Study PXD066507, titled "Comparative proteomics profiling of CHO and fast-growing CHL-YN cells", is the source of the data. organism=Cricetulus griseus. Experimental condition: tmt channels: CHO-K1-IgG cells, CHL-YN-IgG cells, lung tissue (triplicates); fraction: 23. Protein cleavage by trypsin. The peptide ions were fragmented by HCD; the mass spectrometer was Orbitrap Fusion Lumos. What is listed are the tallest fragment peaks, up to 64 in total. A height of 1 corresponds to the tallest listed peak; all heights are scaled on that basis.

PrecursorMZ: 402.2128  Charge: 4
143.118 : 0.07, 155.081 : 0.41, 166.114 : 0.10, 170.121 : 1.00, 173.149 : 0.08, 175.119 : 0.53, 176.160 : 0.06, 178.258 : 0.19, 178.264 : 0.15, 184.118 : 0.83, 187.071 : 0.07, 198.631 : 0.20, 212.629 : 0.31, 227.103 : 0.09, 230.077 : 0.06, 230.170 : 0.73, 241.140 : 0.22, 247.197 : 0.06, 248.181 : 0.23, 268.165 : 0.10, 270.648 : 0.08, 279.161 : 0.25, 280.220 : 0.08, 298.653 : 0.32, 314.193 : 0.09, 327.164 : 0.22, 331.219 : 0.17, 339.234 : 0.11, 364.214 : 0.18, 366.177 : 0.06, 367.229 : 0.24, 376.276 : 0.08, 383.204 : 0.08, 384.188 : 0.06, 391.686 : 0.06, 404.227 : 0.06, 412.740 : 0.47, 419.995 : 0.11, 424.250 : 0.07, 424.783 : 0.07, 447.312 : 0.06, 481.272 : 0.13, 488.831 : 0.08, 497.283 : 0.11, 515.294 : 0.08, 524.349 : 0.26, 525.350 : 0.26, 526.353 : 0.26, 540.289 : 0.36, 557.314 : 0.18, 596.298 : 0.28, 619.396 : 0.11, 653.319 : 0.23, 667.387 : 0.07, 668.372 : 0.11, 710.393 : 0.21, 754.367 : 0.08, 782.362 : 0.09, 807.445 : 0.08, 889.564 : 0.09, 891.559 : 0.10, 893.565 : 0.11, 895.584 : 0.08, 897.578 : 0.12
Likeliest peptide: [TMT6plex]-HGGDGEPGLPERR
Certainty: 99%
Close rivals: none close
Chemical formula: C64[13C]4H109N22[15N]O22; Monoisotopic mass: 1604.8222 Da; Mass error: -0.1 ppm; Intensity explained: 63%; Cleavages seen: 10 of 12; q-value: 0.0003; Order not shown by the fragments: G8-L9, P10-E11
Annotated peaks: 184.118 is b1++; 230.170 is cleaved tag; 175.119 is y1; 412.740 is y7++; 155.081 is int(PG); 540.289 is y4-NH3; 298.653 is b4++; 212.629 is b2++; 596.298 is b4; 279.161 is y4++; 367.229 is b1; 653.319 is b5; 327.164 is b5++; 241.140 is b3++; 710.393 is y6-NH3; 557.314 is y4; 364.214 is y6++; 331.219 is y2; 481.272 is b3; 339.234 is a1; 166.114 is y2++; 268.165 is int(PGL); 227.103 is int(EP); 782.362 is b6; 314.193 is y2-NH3; 270.648 is y4-NH3++; 807.445 is y7-NH3; 383.204 is int(PER); 754.367 is a6; 187.071 is int(GE); 424.250 is b2; 391.686 is b6++; 404.227 is y7-NH3++; 230.077 is int(GGD)